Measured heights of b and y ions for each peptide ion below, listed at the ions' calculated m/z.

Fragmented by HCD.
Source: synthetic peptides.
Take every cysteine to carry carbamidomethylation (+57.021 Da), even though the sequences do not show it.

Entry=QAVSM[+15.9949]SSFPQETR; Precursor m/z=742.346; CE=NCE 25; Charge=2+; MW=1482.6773
mz intensity Ion
175.12 0.040 y1
200.10 0.200 b2
276.17 0.147 y2
299.17 0.307 b3
386.20 0.027 b4
405.21 0.067 y3
533.27 0.053 y4
549.75 0.053 y9^2+
593.26 0.160 y10^2+
620.27 0.027 b6
630.32 1.000 y5
642.80 0.120 y11^2+
777.39 0.267 y6
854.37 0.067 b8
864.42 0.267 y7
951.45 0.507 y8
1098.49 0.160 y9
1185.52 0.533 y10
1284.59 0.227 y11

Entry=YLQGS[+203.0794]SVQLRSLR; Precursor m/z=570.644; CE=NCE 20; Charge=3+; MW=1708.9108
mz intensity Ion
277.15 0.270 b2
386.74 0.020 y6^2+
405.21 0.120 b3
479.79 0.010 y8^2+
624.85 0.020 y9^2+
653.36 0.520 y10^2+
717.39 1.000 y11^2+
773.93 0.040 y12^2+
938.45 0.020 b7

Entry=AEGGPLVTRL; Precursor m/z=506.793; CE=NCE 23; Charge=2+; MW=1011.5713
mz intensity Ion
201.09 0.580 b2
258.11 0.080 b3
288.20 0.040 y2
315.13 0.170 b4
349.73 0.340 y6^2+
378.24 0.050 y7^2+
389.25 0.380 y3
406.75 0.120 y8^2+
441.25 0.070 b9^2+
471.27 0.070 y9^2+
488.32 0.230 y4
525.27 0.060 b6
601.40 0.060 y5
624.34 0.090 b7
698.46 0.410 y6
725.38 0.010 b8
755.48 0.130 y7
812.50 1.000 y8
941.54 0.020 y9

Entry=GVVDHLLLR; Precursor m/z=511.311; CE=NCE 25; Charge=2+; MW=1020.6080
mz intensity Ion
157.10 0.230 b2
175.12 0.120 y1
256.17 0.090 b3
288.20 0.090 y2
326.22 0.230 y5^2+
371.19 0.040 b4
383.73 0.280 y6^2+
401.29 0.170 y3
424.26 0.080 b8^2+
433.27 1.000 y7^2+
482.80 0.090 y8^2+
508.25 0.110 b5
514.37 0.240 y4
621.34 0.100 b6
651.43 0.270 y5
734.42 0.080 b7
766.46 0.500 y6
847.50 0.090 b8
865.53 0.370 y7

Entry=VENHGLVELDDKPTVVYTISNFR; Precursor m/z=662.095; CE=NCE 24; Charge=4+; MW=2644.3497
mz intensity Ion
175.12 0.020 y1
229.12 0.020 b2
318.68 0.080 y5^2+
322.19 0.030 y2
369.20 0.060 y6^2+
436.23 0.150 y3
439.72 0.030 b8^2+
450.73 0.120 y7^2+
480.22 0.020 b4
496.26 0.030 b9^2+
523.26 1.000 y4
537.24 0.010 b5
549.62 0.020 b15^3+
553.78 0.020 b10^2+
582.64 0.030 b16^3+
636.35 0.530 y5
636.99 0.010 b17^3+
650.33 0.080 b6
670.68 0.090 b18^3+
737.39 0.550 y6
749.39 0.130 b7
770.41 0.020 y13^2+
774.39 0.100 b14^2+
775.40 0.040 b21^3+
806.42 0.020 y21^3+
823.92 0.640 b15^2+
824.42 0.580 b22^3+
827.93 0.030 y14^2+
873.46 0.670 b16^2+
878.44 0.120 b8
884.47 0.030 y15^2+
900.46 0.300 y7
948.99 0.010 y16^2+
954.99 0.180 b17^2+
991.52 0.090 b9
998.52 0.020 y17^2+
999.53 0.020 y8
1005.51 0.100 b18^2+
1106.55 0.030 b10
1221.57 0.040 b11

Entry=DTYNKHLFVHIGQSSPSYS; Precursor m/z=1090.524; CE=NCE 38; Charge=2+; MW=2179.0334
mz intensity Ion
217.08 0.295 b2
269.11 0.545 y2
356.15 0.125 y3
380.15 0.068 b3
453.20 1.000 y4
494.19 0.148 b4
540.23 0.114 y5
628.31 0.307 b10^2+
684.86 0.125 b11^2+
713.37 0.125 b12^2+
759.34 0.102 b6
777.40 0.091 b13^2+
820.91 0.080 b14^2+
872.43 0.420 b7
1019.49 0.295 b8
1062.49 0.102 y10
1118.56 0.295 b9
1255.62 0.148 b10

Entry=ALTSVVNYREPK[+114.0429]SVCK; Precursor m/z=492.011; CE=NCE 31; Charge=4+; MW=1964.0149
mz intensity Ion
136.08 0.060 immonium Y
147.11 0.060 y1
185.13 0.230 b2
286.18 0.050 b3
307.14 0.220 y2
373.21 0.010 b4
406.21 0.060 y3
416.72 0.050 y6^2+
465.57 0.020 y10^3+
472.28 0.010 b5
493.24 0.220 y4
498.59 0.020 y11^3+
531.61 0.010 y12^3+
559.29 0.120 y8^2+
560.62 0.010 y13^3+
594.31 0.020 y14^3+
615.83 0.050 b11^2+
640.82 0.280 y9^2+
697.85 0.860 y10^2+
735.38 0.020 y5
747.38 1.000 y11^2+
796.91 0.590 y12^2+
832.43 0.060 y6
840.43 0.300 y13^2+
890.95 0.020 y14^2+
961.48 0.020 y7

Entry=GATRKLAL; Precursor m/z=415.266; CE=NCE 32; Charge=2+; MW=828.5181
mz intensity Ion
129.07 0.229 b2
132.10 0.735 y1
203.14 0.614 y2
230.11 0.036 b3
314.20 0.506 b6^2+
349.72 0.614 b7^2+
351.24 0.096 y6^2+
386.76 0.133 y7^2+
444.32 0.048 y4
514.31 1.000 b5
627.39 0.663 b6
698.43 0.422 b7
701.47 0.494 y6
772.50 0.012 y7

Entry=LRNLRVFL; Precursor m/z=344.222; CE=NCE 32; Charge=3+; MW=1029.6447
mz intensity Ion
132.10 0.110 y1
270.19 0.030 b2
279.17 0.020 y2
327.21 1.000 b5^2+
376.75 0.130 b6^2+
384.24 0.070 b3
450.28 0.050 b7^2+
459.29 0.010 y7^2+
497.32 0.080 b4
534.34 0.020 y4
752.49 0.020 b6

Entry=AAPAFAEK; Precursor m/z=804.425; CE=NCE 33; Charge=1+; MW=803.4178
mz intensity Ion
147.11 0.070 y1
240.13 0.190 b3
276.16 0.090 y2
311.17 0.220 b4
347.19 0.290 y3
458.24 0.250 b5
494.26 0.320 y4
529.28 0.140 b6
565.30 0.070 y5
658.32 0.050 b7
662.35 1.000 y6
733.39 0.060 y7

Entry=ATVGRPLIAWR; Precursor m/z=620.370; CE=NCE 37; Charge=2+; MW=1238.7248
mz intensity Ion
173.09 0.190 b2
175.12 0.570 y1
272.16 0.010 b3
329.18 0.040 b4
348.21 0.010 b7^2+
361.20 0.050 y2
378.23 0.080 y6^2+
404.76 0.020 b8^2+
432.24 0.110 y3
456.28 0.020 y7^2+
484.79 0.050 y8^2+
485.28 0.250 b5
534.33 0.050 y9^2+
545.32 0.090 y4
582.34 0.020 b6
584.85 0.030 y10^2+
658.40 0.060 y5
695.42 0.100 b7
755.46 1.000 y6
808.50 0.160 b8
879.54 0.350 b9
911.56 0.020 y7
1065.62 0.110 b10